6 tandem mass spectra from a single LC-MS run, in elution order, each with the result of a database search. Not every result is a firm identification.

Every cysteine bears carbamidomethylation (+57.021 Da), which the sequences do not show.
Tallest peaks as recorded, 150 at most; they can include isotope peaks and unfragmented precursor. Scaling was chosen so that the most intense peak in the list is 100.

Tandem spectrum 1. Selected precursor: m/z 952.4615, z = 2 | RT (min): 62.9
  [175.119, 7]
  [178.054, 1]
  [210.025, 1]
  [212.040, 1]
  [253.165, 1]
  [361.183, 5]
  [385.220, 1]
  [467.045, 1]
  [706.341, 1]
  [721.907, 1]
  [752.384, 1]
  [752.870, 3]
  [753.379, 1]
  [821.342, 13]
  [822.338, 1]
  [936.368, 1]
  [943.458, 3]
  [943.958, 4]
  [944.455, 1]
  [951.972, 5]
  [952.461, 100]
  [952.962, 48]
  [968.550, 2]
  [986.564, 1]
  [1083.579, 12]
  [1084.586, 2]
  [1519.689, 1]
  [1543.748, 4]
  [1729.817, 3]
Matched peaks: 175.119 y1 +R; 361.183 y3 +AD; 821.342 y8; 936.368 y9 +N[Deamidated]; 1519.689 y15; 385.220 b3 +IRD; 968.550 b9; 1083.579 b10 +N[Deamidated]; 1543.748 b15; 1729.817 b17 +AD; 253.165 b2-NH3; 706.341 b14-NH3^2; 943.458 prec-H2O^2; 943.958 prec-NH3^2; 952.461 prec^2; 822.338 y8 M+1; 944.455 prec-NH3^2 M+1; 952.962 prec^2 M+1; 1084.586 b10 M+1
Assignment: IRDLALQSAN[Deamidated]GSNSDADR
Est. probability: 0.90

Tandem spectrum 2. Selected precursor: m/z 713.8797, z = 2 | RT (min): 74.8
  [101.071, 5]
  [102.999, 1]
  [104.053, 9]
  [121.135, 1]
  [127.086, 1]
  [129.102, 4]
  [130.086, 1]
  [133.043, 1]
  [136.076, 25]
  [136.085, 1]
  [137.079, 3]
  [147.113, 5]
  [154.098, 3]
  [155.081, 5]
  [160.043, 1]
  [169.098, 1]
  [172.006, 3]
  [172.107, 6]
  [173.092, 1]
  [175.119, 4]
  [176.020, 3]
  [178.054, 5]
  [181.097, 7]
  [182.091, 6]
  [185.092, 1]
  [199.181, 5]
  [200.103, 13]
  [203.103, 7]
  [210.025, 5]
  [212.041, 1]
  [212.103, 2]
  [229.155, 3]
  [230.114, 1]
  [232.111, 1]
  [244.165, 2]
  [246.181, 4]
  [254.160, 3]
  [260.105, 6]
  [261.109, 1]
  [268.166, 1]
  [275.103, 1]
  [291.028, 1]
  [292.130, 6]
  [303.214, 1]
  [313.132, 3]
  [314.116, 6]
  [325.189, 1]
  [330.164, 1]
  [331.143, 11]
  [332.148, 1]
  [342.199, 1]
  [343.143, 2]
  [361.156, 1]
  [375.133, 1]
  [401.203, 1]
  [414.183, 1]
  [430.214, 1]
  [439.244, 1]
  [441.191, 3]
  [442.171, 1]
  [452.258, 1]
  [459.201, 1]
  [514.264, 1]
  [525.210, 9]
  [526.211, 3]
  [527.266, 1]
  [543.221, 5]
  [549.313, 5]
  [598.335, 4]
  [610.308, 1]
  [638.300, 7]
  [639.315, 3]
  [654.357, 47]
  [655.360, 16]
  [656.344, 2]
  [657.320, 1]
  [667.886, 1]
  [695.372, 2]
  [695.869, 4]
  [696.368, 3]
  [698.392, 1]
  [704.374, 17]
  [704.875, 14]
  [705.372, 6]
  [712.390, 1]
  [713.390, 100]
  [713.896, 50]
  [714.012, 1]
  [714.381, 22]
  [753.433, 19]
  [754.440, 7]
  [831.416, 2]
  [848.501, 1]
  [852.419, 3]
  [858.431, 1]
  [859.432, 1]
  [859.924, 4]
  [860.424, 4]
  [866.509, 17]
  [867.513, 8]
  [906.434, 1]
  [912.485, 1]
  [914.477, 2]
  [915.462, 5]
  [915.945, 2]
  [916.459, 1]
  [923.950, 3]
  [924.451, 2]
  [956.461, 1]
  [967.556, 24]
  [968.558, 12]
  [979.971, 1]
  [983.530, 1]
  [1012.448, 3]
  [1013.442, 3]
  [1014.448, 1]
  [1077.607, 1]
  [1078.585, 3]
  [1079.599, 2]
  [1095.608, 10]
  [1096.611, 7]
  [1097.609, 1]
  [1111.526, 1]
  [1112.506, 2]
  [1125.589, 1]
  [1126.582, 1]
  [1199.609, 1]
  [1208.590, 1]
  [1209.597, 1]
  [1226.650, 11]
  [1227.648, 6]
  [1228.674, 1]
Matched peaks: 203.103 y2 +PS; 401.203 y4 +PT; 654.357 y6 +PR; 866.509 y8 +LV; 967.556 y9 +T; 1095.608 y10 +Q; 1226.650 y11 +M; 200.103 b2 +QA; 331.143 b3 +M; 459.201 b4 +Q; 185.092 y2-H2O; 848.501 y8-H2O; 1077.607 y10-H2O; 1078.585 y10-NH3; 182.091 b2-H2O; 313.132 b3-H2O; 314.116 b3-NH3; 441.191 b4-H2O; 442.171 b4-NH3; 543.221 b5-NH3; 101.071 a1; 172.107 a2; 704.374 prec-H2O^2; 212.103 internal QT-H2O; 230.114 internal QT; 232.111 internal MQ-CO; 254.160 internal PR; 260.105 internal MQ; 343.143 internal MQT-H2O; 361.156 internal MQT; 452.258 internal PRPT; 549.313 internal PRPTP; 104.053 imm M; 261.109 internal MQ M+1; 332.148 b3 M+1; 655.360 y6 M+1; 704.875 prec-H2O^2 M+1; 705.372 prec-H2O^2 M+2; 867.513 y8 M+1; 968.558 y9 M+1; 1096.611 y10 M+1; 1097.609 y10 M+2; 1227.648 y11 M+1
Assignment: QAMQTLVPRPTPS picked at isotope +1
Est. probability: 0.99

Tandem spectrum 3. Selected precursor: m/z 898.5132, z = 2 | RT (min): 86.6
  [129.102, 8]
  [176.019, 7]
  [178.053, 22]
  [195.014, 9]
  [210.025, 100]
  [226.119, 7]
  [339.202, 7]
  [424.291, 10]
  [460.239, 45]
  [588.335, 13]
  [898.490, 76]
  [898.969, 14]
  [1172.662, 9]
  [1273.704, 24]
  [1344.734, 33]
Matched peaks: 460.239 y4; 588.335 y5 +K; 1172.662 y11; 1273.704 y12 +T; 1344.734 y13 +A; 339.202 b4; 129.102 y1-H2O; 226.119 internal GPA
Assignment: LGPALATGN[Deamidated]SVILKPSEK
Est. probability: 0.80
Runners-up: something else (0.20)

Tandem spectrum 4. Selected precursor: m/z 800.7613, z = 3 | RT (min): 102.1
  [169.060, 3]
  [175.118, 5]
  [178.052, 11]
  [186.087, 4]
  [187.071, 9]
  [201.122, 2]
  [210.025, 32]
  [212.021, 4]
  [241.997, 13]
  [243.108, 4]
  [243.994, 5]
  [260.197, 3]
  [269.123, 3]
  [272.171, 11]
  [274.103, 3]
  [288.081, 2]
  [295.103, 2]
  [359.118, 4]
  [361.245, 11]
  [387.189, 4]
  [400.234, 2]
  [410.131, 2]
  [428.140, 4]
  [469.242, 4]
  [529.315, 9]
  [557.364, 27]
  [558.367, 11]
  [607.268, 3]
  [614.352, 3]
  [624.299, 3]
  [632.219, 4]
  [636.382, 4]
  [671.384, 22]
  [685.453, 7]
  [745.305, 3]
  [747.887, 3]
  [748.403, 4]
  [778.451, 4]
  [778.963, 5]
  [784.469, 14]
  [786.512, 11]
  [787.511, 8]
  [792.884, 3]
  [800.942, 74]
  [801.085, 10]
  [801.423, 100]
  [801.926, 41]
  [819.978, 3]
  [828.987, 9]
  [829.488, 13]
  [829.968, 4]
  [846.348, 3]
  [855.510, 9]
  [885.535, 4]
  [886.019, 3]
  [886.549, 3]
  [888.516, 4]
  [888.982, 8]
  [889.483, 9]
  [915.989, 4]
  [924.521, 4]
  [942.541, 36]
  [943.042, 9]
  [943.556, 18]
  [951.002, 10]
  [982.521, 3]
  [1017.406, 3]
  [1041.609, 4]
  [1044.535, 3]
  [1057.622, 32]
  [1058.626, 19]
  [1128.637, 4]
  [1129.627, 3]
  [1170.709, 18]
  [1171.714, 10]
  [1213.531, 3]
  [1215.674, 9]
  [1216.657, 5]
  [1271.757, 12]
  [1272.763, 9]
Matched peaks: 260.197 y2 +IK; 361.245 y3 +T; 557.364 y5 +PV; 685.453 y6 +K; 786.512 y7 +T; 1057.622 y10 +N[Deamidated]GV; 529.315 y10^2; 1170.709 y11 +L; 1271.757 y12 +T; 636.382 y12^2; 778.451 y15^2 +GNL; 828.987 y16^2 +T; 186.087 b2 +AN; 243.108 b3 +G; 819.978 y16-H2O^2; 169.060 b2-NH3; 428.140 b5-NH3; 1213.531 b13-NH3; 274.103 internal DSA; 387.189 internal SADI; 558.367 y5 M+1; 787.511 y7 M+1; 829.488 y16^2 M+1; 1058.626 y10 M+1; 1171.714 y11 M+1; 1272.763 y12 M+1
Assignment: ANGDSADITGNLTLN[Deamidated]GVTKPVTIK
Est. probability: 0.95

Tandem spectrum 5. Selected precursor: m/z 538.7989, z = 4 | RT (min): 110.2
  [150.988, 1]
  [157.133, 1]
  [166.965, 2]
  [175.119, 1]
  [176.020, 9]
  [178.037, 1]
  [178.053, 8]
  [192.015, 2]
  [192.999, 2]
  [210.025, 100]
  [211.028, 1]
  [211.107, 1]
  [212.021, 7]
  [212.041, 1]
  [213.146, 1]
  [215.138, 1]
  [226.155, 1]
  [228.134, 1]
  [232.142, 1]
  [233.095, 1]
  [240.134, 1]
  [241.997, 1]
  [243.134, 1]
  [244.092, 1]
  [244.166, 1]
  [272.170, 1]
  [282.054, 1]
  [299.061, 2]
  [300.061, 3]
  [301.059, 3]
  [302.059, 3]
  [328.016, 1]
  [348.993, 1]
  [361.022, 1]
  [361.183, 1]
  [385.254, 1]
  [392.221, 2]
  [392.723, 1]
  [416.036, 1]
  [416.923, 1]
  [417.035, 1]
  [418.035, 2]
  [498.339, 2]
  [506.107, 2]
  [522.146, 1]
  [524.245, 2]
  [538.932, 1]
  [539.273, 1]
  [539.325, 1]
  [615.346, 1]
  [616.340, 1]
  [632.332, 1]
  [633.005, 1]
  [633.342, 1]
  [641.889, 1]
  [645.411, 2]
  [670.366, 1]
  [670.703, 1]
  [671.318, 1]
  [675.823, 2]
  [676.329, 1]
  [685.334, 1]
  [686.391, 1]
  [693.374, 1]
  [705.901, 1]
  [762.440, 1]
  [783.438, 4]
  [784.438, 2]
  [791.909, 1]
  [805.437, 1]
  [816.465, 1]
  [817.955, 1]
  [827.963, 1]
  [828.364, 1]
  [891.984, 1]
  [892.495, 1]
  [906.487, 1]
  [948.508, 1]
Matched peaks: 244.166 y2 +PK; 615.346 y6; 686.391 y7 +A; 783.438 y8 +P; 392.221 y8^2; 705.901 y13^2; 762.440 y14^2 +L; 948.508 y17^2 +NEE; 670.366 y18^3 +L; 226.155 y2-H2O; 817.955 y15-H2O^2; 392.723 y8^2 M+1; 670.703 y18^3 M+1; 784.438 y8 M+1
Assignment: AALNEELEKIEKPAGISNPK picked at isotope +1
Est. probability: 0.60
Runners-up: something else (0.40)

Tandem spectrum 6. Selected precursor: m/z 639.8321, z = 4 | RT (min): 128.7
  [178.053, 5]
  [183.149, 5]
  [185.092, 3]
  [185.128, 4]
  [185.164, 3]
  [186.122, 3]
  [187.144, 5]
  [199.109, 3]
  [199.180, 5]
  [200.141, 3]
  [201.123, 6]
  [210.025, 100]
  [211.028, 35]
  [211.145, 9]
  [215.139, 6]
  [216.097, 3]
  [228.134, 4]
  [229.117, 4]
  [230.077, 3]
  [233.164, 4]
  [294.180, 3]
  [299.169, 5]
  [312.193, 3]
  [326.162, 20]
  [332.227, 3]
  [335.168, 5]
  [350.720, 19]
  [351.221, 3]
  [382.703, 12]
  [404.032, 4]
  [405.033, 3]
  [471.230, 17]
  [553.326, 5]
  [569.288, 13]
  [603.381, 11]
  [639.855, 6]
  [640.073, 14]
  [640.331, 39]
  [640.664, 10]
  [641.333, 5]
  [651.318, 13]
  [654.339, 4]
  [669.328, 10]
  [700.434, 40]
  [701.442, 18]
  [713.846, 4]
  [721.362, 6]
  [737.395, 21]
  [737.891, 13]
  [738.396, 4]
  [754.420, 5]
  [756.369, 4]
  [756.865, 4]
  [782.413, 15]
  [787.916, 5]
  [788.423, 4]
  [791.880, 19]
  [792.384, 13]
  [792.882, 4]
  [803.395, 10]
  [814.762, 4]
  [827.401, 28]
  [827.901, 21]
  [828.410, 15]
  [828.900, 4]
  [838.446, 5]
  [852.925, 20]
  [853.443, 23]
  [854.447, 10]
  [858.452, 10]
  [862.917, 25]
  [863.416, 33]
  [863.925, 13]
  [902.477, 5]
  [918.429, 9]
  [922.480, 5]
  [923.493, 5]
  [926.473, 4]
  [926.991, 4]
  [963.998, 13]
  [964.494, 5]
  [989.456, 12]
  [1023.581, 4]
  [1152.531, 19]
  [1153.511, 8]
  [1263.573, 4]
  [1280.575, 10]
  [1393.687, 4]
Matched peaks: 332.227 y3 +GKK; 603.381 y6 +SIA; 700.434 y7 +P; 350.720 y7^2; 926.473 y18^2; 229.117 b2 +ID; 756.369 b13^2; 791.880 b14^2 +A; 827.401 b15^2 +A; 862.917 b16^2 +A; 201.123 a2; 351.221 y7^2 M+1; 701.442 y7 M+1; 756.865 b13^2 M+1; 792.384 b14^2 M+1; 792.882 b14^2 M+2; 827.901 b15^2 M+1; 828.410 b15^2 M+2; 863.416 b16^2 M+1; 863.925 b16^2 M+2
Assignment: IDFSQLHQAREDAAAAMPSIAGKK picked at isotope +1
Est. probability: 0.90

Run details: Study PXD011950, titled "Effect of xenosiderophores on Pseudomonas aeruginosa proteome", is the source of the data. The sample was prepared from Pseudomonas aeruginosa PAO1. Sample details: strain: PAO1; material: cell lysate; medium: iron-starvation medium. The digestion used trypsin. For these measurements the instrument was Q Exactive.